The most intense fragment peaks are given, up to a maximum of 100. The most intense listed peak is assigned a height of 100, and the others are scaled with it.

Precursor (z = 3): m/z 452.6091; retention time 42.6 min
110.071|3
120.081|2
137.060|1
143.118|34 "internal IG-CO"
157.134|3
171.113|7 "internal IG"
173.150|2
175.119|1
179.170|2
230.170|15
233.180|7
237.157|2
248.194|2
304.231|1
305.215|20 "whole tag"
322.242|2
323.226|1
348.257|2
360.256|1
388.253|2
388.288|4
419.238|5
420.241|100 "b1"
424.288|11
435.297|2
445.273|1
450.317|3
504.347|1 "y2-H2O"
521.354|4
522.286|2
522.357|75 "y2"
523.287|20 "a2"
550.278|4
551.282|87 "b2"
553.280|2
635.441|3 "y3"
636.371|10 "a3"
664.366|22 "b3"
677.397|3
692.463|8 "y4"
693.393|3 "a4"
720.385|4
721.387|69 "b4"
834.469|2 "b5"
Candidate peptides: {"(tmtpro)-DMIGIAK(tmtpro)": "almost certain"}
PTMs: a TMTpro tag on the N-terminus and a TMTpro tag on K7; Monoisotopic mass: 1354.8140 Da; Precursor mass error: -6.2 ppm; Matched intensity: 83%; Protein match: ATP-dependent RNA helicase DDX42 (DDX42, Q86XP3); Order not shown by the fragments: A6-K7

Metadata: The material is from Homo sapiens. LNCaP nuclear lysates treated with RNA ligands; SPROX, TPP or triple helix pulldown; iFASP digestion, TMT 16-plex labelling, offline C18 cleanup; LC-MS/MS on Orbitrap Exploris 480. Conditions of this sample: strain: LNCaP; material: nuclear lysate. Proteolysis was carried out with trypsin. Note that the data were acquired on Orbitrap Exploris 480 with HCD fragmentation.